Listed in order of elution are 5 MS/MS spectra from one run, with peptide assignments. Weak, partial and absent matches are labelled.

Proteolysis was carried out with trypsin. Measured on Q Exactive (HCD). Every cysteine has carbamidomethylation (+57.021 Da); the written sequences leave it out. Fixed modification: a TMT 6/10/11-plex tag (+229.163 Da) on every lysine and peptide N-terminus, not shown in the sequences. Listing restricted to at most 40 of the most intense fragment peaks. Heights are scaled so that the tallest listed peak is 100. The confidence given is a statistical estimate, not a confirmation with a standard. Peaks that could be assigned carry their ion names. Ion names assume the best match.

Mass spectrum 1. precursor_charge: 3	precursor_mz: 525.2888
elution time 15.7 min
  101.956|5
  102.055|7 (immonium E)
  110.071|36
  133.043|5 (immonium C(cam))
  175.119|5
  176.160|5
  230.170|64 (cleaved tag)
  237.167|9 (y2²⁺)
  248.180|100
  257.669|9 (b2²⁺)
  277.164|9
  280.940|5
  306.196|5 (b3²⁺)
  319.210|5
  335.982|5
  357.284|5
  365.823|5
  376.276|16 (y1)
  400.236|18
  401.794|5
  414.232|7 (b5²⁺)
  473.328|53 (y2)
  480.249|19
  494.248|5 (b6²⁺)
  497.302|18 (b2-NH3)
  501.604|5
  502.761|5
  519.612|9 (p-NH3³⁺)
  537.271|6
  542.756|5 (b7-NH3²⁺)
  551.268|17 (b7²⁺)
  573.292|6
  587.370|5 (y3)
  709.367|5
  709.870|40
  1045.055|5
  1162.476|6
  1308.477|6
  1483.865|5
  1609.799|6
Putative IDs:
1. RQPSECNPK: 0.90
Chemical formula: C60[13C]8H114N18[15N]2O20S | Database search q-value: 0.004

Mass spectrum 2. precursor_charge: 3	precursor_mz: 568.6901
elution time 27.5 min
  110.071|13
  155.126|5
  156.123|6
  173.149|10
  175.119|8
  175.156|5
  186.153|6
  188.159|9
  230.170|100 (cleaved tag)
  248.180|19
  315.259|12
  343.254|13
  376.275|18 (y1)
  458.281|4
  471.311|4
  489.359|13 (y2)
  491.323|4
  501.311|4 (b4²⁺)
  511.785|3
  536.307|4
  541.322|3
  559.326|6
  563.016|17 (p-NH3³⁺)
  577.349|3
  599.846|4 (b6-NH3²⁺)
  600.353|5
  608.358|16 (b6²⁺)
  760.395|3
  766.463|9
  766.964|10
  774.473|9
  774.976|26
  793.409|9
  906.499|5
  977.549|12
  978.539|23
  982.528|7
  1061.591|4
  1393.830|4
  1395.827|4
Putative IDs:
1. RKEEVDLK: 0.60

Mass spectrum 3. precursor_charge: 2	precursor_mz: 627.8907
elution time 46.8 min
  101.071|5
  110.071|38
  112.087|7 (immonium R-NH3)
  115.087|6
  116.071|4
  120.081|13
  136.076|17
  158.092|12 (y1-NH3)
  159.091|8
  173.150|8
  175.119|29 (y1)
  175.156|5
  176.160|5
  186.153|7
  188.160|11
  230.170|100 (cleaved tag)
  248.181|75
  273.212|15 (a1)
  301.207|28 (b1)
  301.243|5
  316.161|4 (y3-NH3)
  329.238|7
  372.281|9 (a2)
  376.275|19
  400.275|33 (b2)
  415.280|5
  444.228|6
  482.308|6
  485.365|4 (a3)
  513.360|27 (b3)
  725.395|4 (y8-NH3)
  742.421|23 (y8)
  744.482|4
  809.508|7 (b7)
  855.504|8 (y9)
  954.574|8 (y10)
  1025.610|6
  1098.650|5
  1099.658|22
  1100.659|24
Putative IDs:
1. AVIPAAGLGTR: 0.85
Chemical formula: C53[13C]4H100N15[15N]O15 | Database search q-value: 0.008

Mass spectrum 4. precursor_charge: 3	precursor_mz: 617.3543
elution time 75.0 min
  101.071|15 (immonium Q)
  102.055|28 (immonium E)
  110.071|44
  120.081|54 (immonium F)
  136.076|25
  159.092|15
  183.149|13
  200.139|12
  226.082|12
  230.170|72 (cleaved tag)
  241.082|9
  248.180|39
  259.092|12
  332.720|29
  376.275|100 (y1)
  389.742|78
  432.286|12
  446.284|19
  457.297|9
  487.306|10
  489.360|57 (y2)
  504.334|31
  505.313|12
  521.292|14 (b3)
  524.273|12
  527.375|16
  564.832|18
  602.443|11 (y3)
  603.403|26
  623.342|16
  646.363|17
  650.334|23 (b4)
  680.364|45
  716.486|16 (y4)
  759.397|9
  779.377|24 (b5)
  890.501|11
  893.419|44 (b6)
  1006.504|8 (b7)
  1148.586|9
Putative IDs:
1. GSFEENIQNIIK: 0.99
Chemical formula: C77[13C]8H138N18[15N]2O25 | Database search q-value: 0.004

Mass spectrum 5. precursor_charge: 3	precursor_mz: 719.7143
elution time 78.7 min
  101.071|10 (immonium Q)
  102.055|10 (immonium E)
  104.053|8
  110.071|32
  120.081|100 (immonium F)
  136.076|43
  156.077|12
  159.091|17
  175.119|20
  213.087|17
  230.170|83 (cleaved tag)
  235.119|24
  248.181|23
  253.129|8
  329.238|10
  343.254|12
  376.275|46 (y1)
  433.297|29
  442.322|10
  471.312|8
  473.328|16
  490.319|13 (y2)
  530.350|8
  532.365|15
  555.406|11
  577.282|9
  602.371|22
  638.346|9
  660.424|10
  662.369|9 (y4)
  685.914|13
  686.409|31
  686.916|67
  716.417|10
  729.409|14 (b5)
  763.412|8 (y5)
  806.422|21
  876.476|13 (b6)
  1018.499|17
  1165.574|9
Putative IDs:
1. GQLSNFLEFETGDNK: 0.80